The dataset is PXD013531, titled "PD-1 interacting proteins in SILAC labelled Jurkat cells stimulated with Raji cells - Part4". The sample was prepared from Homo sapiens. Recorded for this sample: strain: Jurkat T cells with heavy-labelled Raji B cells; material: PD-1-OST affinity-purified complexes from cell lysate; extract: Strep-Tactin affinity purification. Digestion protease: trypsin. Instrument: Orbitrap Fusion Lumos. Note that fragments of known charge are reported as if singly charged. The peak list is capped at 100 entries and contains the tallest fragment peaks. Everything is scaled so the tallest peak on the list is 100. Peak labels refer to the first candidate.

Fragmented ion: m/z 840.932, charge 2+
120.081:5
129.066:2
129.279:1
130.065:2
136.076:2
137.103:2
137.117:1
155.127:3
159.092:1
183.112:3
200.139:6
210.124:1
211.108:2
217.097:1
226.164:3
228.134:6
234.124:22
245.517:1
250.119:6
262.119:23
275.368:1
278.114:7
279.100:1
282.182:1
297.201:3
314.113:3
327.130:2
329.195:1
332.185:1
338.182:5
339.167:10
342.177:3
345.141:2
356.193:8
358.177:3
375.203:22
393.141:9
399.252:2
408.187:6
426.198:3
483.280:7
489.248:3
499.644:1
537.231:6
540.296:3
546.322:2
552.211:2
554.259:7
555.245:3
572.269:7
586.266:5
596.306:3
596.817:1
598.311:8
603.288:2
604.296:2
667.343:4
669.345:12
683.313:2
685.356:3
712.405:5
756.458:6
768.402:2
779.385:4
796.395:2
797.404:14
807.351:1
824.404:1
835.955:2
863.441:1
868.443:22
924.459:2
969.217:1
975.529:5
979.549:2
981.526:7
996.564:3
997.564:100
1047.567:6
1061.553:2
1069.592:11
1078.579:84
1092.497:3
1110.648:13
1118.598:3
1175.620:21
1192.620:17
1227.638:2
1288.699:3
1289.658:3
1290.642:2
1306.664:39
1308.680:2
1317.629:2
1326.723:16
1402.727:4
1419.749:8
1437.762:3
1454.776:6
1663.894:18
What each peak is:
| m/z | ion |
|---|---|
| 120.081 | immonium F |
| 137.117 | y1-18 |
| 155.127 | y1 |
| 159.092 | immonium W |
| 200.139 | int(IN-28) |
| 226.164 | y2 |
| 228.134 | int(IN) |
| 234.124 | a2 |
| 262.119 | b2 |
| 282.182 | int(PLA) |
| 297.201 | y3 |
| 342.177 | int(INN) |
| 358.177 | b3-17 |
| 375.203 | b3 |
| 483.280 | y4 |
| 489.248 | b4 |
| 586.266 | b5-17 |
| 596.306 | int(PLAQAD) |
| 596.817 | y11^2+ |
| 598.311 | y5 |
| 603.288 | b5 |
| 669.345 | y6 |
| 683.313 | b6-17 |
| 796.395 | b7-17 |
| 797.404 | y7 |
| 868.443 | y8 |
| 981.526 | y9 |
| 1061.553 | y10-17 |
| 1078.579 | y10 |
| 1192.620 | y11 |
| 1306.664 | y12 |
| 1402.727 | y13-17 |
| 1419.749 | y13 |
Sequences that fit:
#1 NFINNPLAQADWAAK(+8.01) (0.99)
Modified residues: a heavy SILAC label on K15
Theoretical neutral mass: 1679.8511 Da
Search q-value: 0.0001
Protein match: Myosin-9 (MYH9, P35579)
Position in protein: 15-29
Observed mass: 1679.849 Da
Stretches of unproven order: N1-F2